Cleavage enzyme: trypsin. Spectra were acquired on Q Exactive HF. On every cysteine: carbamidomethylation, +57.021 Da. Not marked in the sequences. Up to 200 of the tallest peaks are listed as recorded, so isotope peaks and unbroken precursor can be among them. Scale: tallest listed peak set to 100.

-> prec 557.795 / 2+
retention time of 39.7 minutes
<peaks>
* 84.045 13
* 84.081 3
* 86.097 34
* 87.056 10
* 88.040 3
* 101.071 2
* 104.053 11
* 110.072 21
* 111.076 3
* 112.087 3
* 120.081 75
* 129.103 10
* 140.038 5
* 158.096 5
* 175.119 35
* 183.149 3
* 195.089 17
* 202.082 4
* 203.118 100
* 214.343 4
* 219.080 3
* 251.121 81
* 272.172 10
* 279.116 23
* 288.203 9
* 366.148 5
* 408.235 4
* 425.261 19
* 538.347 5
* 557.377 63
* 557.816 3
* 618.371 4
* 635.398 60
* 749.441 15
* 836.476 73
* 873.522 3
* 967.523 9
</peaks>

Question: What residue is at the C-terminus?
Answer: R (arginine).

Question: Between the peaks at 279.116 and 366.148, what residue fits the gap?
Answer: The match is serine (S): gap 87.032, residue mass 87.032.

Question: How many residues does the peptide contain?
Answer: 9 residues.

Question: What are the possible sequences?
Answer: FMSNPIHIR - firm, 99%

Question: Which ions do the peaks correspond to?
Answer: 175.119: y1 +R; 288.203: y2 +I; 425.261: y3 +H; 538.347: y4 +I; 635.398: y5 +P; 749.441: y6 +N; 836.476: y7 +S; 279.116: b2 +FM; 366.148: b3 +S; 408.235: y3-NH3; 618.371: y5-NH3; 251.121: a2; 202.082: int. SN; 219.080: int. MS; 86.097: imm. L/I; 87.056: imm. N; 104.053: imm. M; 110.072: imm. H; 112.087: imm. R-NH3; 120.081: imm. F; 111.076: imm. H isotope

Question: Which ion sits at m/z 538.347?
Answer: m/z 538.347 is due to y4, that is, the last 4 residues (IHIR), charge 1+.